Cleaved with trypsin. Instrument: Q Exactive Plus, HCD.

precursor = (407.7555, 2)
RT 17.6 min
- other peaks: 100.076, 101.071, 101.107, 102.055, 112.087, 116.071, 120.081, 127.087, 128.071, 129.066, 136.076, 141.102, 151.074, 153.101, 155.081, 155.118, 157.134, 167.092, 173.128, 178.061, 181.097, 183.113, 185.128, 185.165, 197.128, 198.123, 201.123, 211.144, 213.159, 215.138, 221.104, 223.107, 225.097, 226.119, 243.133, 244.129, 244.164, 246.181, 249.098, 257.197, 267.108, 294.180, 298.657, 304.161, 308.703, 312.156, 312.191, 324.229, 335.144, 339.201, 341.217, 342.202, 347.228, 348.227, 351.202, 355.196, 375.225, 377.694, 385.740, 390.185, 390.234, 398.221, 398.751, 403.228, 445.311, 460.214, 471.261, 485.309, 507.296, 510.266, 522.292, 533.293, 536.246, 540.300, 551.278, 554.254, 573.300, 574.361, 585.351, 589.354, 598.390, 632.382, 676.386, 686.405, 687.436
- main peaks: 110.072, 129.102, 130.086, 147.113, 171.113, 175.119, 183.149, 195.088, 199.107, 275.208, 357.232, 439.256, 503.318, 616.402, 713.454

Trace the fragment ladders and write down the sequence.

The neutral mass of the precursor (m/z 407.7555, 2+) is 813.496 Da.

y ladder, read from the C-terminal end, beginning with water plus a proton (19.018):
y1 147.113: +128.095 = K
y2 275.208: +128.095 = K
y3 390.234: +115.026 = D
y4 503.318: +113.084 = L/I
y5 616.402: +113.084 = L/I
y6 713.454: +97.052 = P
Subtract the last y ion from the whole peptide (MH+): 101.05 = T

With a proton (1.007) as the starting point, the b ladder from the N-terminus reads:
b2 199.107: +198.100 = tentatively P + T, order unknown
b3 312.191: +113.084 = L/I
b5 540.300: +228.109 = tentatively D + L/I, or E + V, or M + P, order unknown
The whole peptide (MH+ - H2O) lies 256.19 above the last b ion, matching perhaps K + K

Record: peptide TPILDKK, matched; mass 813.496 Da, calculated. The mass differences alone cannot distinguish L from I.

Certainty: 0.99
Explained peaks: 129.10 y_1-H2O+ | 357.23 y_6++ | 147.11 y_1+ | 275.21 y_2+ | 616.40 y_5+ | 130.09 y_1-NH3+ | 503.32 y_4+ | 171.11 a_2+ | 183.15 PI-CO internal | 199.11 b_2+ | 439.26 PILD internal | 713.45 y_6+ | 211.14 PI internal | 540.30 b_5+ | 244.13 DK internal | 348.23 y_6-H2O++ | 390.23 y_3+ | 257.20 y_2-H2O+ | 312.19 b_3+ | 294.18 b_3-H2O+ | 398.75 precursor-H2O++ | 485.31 y_4-H2O+ | 342.20 ILD internal | 308.70 y_5++ | 598.39 y_5-H2O+ | 101.11 K immonium | 522.29 b_5-H2O+ | 181.10 b_2-H2O+ | 324.23 PIL internal